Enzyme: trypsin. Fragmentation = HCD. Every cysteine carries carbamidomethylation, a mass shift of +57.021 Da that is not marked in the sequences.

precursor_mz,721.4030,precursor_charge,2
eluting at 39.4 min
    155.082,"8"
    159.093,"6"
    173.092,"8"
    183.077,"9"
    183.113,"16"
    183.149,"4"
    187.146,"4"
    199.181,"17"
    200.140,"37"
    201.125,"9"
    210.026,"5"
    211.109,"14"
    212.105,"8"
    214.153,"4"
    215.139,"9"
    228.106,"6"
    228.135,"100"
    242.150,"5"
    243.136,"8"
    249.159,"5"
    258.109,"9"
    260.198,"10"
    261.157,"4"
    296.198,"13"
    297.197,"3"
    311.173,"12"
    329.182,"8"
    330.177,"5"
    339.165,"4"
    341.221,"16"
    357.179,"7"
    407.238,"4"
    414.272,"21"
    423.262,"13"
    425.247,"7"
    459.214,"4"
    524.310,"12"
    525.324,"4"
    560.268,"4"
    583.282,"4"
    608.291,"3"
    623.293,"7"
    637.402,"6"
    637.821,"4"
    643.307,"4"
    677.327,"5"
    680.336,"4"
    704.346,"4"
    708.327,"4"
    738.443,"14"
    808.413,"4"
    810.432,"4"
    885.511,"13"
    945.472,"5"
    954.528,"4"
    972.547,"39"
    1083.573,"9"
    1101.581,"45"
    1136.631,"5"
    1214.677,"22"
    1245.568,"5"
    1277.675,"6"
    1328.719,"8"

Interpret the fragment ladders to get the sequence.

For precursor m/z 721.4030 and charge 2+: neutral mass 1440.791 Da.

The y-ion series, read from the C-terminus, with a start of 19.018 (water plus a proton):
y2 260.198: +241.180 = possibly K + L/I (order not shown)
y3 423.262: +163.064 = Y
y4 524.310: +101.048 = T
y5 637.402: +113.092 = L/I
y6 738.443: +101.041 = T
y7 885.511: +147.068 = F
y8 972.547: +87.036 = S
y9 1101.581: +129.034 = E
y10 1214.677: +113.096 = L/I
y11 1328.719: +114.042 = N
Last y ion to MH+: 113.08 = L/I

Take a proton (1.007) as the start and read the b series from the N-terminus:
b2 228.135: +227.128 = possibly A + R, or L/I + N, or Q + V (order not shown)
b3 341.221: +113.086 = L/I

So far the sequence reads LNLESFTLTY<241.180>, with masses in place of the unread parts. L = Leu or Ile.

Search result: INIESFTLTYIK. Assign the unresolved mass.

- IK: calculated 241.179, observed 241.180
The whole peptide comes to 1440.786 Da, against 1440.791 measured.

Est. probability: 0.99
Labelled peaks:
y2: 260.198
y3: 423.262
y4: 524.310
y5: 637.402
y6: 738.443
y7: 885.511
y8: 972.547
y9: 1101.581
y10: 1214.677
y11: 1328.719
b2: 228.135
b3: 341.221
y8-H2O: 954.528
y9-H2O: 1083.573
b2-NH3: 211.109
b11-H2O: 1277.675
a2: 200.140
internal TL-CO: 187.146
internal TL: 215.139
internal IE: 243.136
internal NIE-H2O: 339.165
internal NIE: 357.179